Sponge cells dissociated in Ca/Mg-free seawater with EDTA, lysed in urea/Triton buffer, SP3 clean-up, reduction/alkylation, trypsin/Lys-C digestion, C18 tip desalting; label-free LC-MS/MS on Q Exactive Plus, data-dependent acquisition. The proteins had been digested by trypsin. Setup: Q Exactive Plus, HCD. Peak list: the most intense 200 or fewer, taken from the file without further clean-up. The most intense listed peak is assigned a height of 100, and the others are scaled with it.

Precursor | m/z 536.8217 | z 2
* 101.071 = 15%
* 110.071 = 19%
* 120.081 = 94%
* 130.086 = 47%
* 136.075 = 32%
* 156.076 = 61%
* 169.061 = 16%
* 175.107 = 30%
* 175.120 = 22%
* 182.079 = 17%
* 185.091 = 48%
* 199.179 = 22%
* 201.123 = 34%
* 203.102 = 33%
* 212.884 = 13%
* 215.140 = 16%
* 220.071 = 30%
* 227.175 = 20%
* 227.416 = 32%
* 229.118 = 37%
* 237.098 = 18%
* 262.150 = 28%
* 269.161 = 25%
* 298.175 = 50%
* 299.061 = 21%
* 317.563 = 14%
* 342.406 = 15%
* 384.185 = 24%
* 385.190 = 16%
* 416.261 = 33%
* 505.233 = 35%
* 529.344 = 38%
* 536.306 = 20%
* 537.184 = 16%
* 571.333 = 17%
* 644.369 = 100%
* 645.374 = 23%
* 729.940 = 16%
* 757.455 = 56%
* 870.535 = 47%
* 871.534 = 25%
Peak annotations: none
Putative peptide: no confident match
Precursor neutral mass: 1071.629 Da